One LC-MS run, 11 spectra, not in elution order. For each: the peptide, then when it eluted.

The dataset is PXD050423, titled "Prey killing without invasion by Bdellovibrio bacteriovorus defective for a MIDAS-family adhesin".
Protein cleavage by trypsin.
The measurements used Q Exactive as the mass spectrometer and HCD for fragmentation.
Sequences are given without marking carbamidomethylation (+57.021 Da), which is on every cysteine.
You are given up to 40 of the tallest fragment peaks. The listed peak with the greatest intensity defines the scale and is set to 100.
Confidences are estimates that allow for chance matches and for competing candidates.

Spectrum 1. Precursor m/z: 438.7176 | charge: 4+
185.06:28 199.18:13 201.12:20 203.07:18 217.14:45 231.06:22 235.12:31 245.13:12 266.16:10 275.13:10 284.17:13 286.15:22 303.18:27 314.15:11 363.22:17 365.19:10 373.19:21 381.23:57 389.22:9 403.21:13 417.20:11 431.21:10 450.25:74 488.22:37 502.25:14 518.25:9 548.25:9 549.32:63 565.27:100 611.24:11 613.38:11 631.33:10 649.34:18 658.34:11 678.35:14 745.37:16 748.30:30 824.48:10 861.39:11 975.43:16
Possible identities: {"DDSGVHHLNVLDFQR": "near certain"}
Labelled peaks: 303.18 -> y_2, 450.25 -> y_3, 565.27 -> y_4, 678.35 -> y_5, 231.06 -> b_2, 611.24 -> b_6, 748.30 -> b_7, 861.39 -> b_8, 975.43 -> b_9, 488.22 -> b_9 2+, 286.15 -> y_2-NH3, 548.25 -> y_4-NH3, 203.07 -> a_2, 275.13 -> int HH, 502.25 -> int HHLN
RT (min): 33.4

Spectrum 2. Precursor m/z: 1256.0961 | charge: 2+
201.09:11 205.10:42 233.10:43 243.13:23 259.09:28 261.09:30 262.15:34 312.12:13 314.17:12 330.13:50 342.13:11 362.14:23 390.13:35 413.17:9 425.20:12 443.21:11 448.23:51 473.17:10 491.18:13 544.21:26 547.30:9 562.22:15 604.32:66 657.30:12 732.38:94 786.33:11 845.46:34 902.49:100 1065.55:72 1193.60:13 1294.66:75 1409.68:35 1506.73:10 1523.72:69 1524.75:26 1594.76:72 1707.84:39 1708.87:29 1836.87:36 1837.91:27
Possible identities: {"TMEEALELANDTQYGLGAGVWSR": "near certain"}
Labelled peaks: 262.15 -> y_2, 448.23 -> y_3, 547.30 -> y_4, 604.32 -> y_5, 732.38 -> y_7, 845.46 -> y_8, 902.49 -> y_9, 1065.55 -> y_10, 1193.60 -> y_11, 1294.66 -> y_12, 1409.68 -> y_13, 1523.72 -> y_14, 1594.76 -> y_15, 1707.84 -> y_16, 1836.87 -> y_17, 233.10 -> b_2, 362.14 -> b_3, 491.18 -> b_4, 562.22 -> b_5, 473.17 -> b_4-H2O, 544.21 -> b_5-H2O, 657.30 -> b_6-H2O, 786.33 -> b_7-H2O, 205.10 -> a_2, 201.09 -> int EA, 243.13 -> int LE, 259.09 -> int EE, 261.09 -> int ME, 312.12 -> int EEA-H2O, 314.17 -> int EAL, 330.13 -> int EEA, 390.13 -> int MEE, 443.21 -> int EEAL
RT (min): 102.3

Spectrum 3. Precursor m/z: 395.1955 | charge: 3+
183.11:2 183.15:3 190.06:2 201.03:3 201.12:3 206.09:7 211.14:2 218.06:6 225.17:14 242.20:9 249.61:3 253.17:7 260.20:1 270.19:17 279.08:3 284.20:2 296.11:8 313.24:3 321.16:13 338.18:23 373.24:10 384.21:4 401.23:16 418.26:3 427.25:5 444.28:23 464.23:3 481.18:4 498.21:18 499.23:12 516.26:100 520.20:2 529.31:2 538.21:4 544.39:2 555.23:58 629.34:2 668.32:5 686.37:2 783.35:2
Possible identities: {"RLMDLGCYR": "near certain"}
Labelled peaks: 338.18 -> y_2, 498.21 -> y_3, 249.61 -> y_3 2+, 555.23 -> y_4, 668.32 -> y_5, 783.35 -> y_6, 270.19 -> b_2, 401.23 -> b_3, 201.12 -> b_3 2+, 516.26 -> b_4, 629.34 -> b_5, 686.37 -> b_6, 321.16 -> y_2-NH3, 481.18 -> y_3-NH3, 538.21 -> y_4-NH3, 253.17 -> b_2-NH3, 384.21 -> b_3-NH3, 499.23 -> b_4-NH3, 242.20 -> a_2, 373.24 -> a_3, 190.06 -> int GC-CO, 218.06 -> int GC
RT (min): 23.3

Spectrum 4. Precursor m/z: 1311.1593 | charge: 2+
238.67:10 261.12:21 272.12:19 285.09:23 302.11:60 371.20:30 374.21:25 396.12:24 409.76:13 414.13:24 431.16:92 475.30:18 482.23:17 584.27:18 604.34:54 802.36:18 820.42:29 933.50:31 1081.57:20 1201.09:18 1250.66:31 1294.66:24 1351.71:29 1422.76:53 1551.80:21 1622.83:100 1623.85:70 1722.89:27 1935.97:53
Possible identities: {"WDEVGVDVVAEATGLFLTDETARK": "near certain"}
Labelled peaks: 475.30 -> y_4, 604.34 -> y_5, 820.42 -> y_7, 933.50 -> y_8, 1250.66 -> y_11, 1351.71 -> y_12, 1422.76 -> y_13, 1551.80 -> y_14, 1622.83 -> y_15, 1935.97 -> y_18, 302.11 -> b_2, 431.16 -> b_3, 272.12 -> int GVD
RT (min): 128.9

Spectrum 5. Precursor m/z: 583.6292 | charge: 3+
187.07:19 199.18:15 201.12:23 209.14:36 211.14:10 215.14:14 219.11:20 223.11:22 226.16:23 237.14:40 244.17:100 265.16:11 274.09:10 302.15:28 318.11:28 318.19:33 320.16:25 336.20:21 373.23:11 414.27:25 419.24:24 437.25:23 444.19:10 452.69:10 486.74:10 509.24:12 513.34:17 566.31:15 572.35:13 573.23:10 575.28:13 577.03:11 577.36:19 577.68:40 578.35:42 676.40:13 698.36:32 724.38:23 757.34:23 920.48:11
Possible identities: {"HVVTFNMDEYVGLPK": "near certain"}
Labelled peaks: 244.17 -> y_2, 414.27 -> y_4, 513.34 -> y_5, 676.40 -> y_6, 920.48 -> y_8, 237.14 -> b_2, 336.20 -> b_3, 437.25 -> b_4, 698.36 -> b_6, 226.16 -> y_2-H2O, 318.19 -> b_3-H2O, 419.24 -> b_4-H2O, 566.31 -> b_5-H2O, 209.14 -> a_2, 201.12 -> int VT, 211.14 -> int LP, 320.16 -> int YVG
RT (min): 58.3

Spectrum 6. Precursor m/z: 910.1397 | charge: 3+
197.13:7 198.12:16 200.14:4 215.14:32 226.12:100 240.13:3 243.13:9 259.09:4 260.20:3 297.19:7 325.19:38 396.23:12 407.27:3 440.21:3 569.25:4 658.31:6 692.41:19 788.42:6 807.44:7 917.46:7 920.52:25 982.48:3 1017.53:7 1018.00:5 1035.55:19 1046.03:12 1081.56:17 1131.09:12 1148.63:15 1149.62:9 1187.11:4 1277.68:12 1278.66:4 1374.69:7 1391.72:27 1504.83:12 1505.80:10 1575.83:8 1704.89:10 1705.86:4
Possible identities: {"EIPQVAGSLEEALNELDLDREFLK": "near certain"}
Labelled peaks: 260.20 -> y_2, 407.27 -> y_3, 692.41 -> y_5, 807.44 -> y_6, 920.52 -> y_7, 1035.55 -> y_8, 1148.63 -> y_9, 1277.68 -> y_10, 1391.72 -> y_11, 1504.83 -> y_12, 1575.83 -> y_13, 788.42 -> y_13 2+, 1704.89 -> y_14, 917.46 -> y_15 2+, 1017.53 -> y_17 2+, 1046.03 -> y_18 2+, 1081.56 -> y_19 2+, 1131.09 -> y_20 2+, 243.13 -> b_2, 1374.69 -> y_11-NH3, 215.14 -> a_2, 198.12 -> int PQ-CO, 226.12 -> int PQ, 259.09 -> int EE, 325.19 -> int PQV, 396.23 -> int PQVA
RT (min): 131.0

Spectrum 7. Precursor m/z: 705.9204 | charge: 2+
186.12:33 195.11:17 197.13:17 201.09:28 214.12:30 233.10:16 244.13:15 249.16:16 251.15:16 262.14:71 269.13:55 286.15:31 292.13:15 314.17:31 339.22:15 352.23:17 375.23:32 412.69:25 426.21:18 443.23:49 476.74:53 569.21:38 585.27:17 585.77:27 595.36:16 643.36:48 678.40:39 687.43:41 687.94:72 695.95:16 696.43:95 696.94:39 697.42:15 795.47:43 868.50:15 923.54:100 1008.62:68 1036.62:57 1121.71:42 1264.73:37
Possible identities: {"ERPVLTVQLLDK": "near certain"}
Labelled peaks: 262.14 -> y_2, 375.23 -> y_3, 286.15 -> b_2, 595.36 -> b_5, 795.47 -> b_7, 923.54 -> b_8, 1036.62 -> b_9, 1264.73 -> b_11, 244.13 -> y_2-H2O, 269.13 -> b_2-NH3, 678.40 -> b_6-H2O, 1008.62 -> a_9, 697.42 -> precursor-NH3 2+
RT (min): 37.2

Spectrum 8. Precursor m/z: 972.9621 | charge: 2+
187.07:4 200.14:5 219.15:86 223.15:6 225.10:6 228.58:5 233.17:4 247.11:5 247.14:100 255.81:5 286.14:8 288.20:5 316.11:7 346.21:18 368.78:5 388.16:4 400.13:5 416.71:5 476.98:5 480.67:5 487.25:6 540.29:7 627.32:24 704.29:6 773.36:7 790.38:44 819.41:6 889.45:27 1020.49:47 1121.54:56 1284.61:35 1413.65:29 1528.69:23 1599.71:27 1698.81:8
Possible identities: {"VFVADEYTMVYSHIDR": "near certain"}
Labelled peaks: 540.29 -> y_4, 627.32 -> y_5, 790.38 -> y_6, 889.45 -> y_7, 1020.49 -> y_8, 1121.54 -> y_9, 1284.61 -> y_10, 1413.65 -> y_11, 1528.69 -> y_12, 1599.71 -> y_13, 1698.81 -> y_14, 247.14 -> b_2, 346.21 -> b_3, 773.36 -> y_6-NH3, 219.15 -> a_2, 187.07 -> int AD, 225.10 -> int SH, 286.14 -> int VAD, 316.11 -> int ADE, 388.16 -> int YSH
RT (min): 59.8

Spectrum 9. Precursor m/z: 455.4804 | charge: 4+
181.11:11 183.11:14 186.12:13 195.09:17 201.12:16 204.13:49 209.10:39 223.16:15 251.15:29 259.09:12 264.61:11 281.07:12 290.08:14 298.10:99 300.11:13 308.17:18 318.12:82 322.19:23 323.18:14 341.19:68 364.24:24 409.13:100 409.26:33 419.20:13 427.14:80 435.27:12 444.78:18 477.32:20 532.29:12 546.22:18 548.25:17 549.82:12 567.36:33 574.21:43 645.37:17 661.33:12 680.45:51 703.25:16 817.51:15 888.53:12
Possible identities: {"HCEFEEVAHLLIHGK": "near certain"}
Labelled peaks: 204.13 -> y_2, 341.19 -> y_3, 567.36 -> y_5, 680.45 -> y_6, 817.51 -> y_7, 409.26 -> y_7 2+, 444.78 -> y_8 2+, 298.10 -> b_2, 427.14 -> b_3, 574.21 -> b_4, 703.25 -> b_5, 186.12 -> y_2-H2O, 323.18 -> y_3-H2O, 549.82 -> y_10-H2O 2+, 409.13 -> b_3-H2O, 546.22 -> a_4, 181.11 -> int AH-CO, 195.09 -> int HG, 209.10 -> int AH, 223.16 -> int HL-CO, 251.15 -> int HL, 259.09 -> int EE, 290.08 -> int CE, 308.17 -> int VAH, 322.19 -> int AHL, 364.24 -> int HLL, 435.27 -> int AHLL, 477.32 -> int HLLI
RT (min): 52.5

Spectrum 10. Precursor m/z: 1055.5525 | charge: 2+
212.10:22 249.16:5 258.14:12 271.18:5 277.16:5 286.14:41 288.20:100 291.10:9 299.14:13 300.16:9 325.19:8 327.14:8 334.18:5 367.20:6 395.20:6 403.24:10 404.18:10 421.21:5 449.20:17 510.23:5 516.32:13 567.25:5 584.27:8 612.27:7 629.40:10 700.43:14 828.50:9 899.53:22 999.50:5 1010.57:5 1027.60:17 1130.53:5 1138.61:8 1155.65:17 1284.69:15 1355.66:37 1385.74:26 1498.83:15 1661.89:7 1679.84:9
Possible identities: {"DGLYYLTEQQAQAILDLR": "very likely"}
Labelled peaks: 288.20 -> y_2, 403.24 -> y_3, 516.32 -> y_4, 629.40 -> y_5, 700.43 -> y_6, 828.50 -> y_7, 899.53 -> y_8, 1027.60 -> y_9, 1155.65 -> y_10, 1284.69 -> y_11, 1385.74 -> y_12, 1498.83 -> y_13, 1661.89 -> y_14, 286.14 -> b_3, 449.20 -> b_4, 612.27 -> b_5, 271.18 -> y_2-NH3, 1010.57 -> y_9-NH3, 1138.61 -> y_10-NH3, 258.14 -> a_3, 421.21 -> a_4, 584.27 -> a_5, 249.16 -> int LY-CO, 277.16 -> int LY, 299.14 -> int YY-CO, 327.14 -> int YY, 334.18 -> int GLY
RT (min): 119.6

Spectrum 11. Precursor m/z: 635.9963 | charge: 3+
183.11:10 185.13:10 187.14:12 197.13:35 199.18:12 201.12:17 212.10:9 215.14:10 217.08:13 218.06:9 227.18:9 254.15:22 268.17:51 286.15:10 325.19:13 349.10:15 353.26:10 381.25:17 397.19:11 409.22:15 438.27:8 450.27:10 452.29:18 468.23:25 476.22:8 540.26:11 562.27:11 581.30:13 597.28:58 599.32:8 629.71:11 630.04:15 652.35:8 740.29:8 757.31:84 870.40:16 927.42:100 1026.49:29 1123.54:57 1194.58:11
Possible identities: {"LSMPVALAPVGLCGMYAR": "near certain"}
Labelled peaks: 409.22 -> y_3, 540.26 -> y_4, 597.28 -> y_5, 757.31 -> y_6, 870.40 -> y_7, 927.42 -> y_8, 1026.49 -> y_9, 1123.54 -> y_10, 562.27 -> y_10 2+, 1194.58 -> y_11, 201.12 -> b_2, 599.32 -> b_6, 740.29 -> y_6-NH3, 183.11 -> b_2-H2O, 185.13 -> int AL, 197.13 -> int PV, 218.06 -> int CG, 254.15 -> int PVG, 268.17 -> int PVA, 325.19 -> int APVG, 349.10 -> int CGM, 381.25 -> int PVAL, 452.29 -> int PVALA
RT (min): 95.5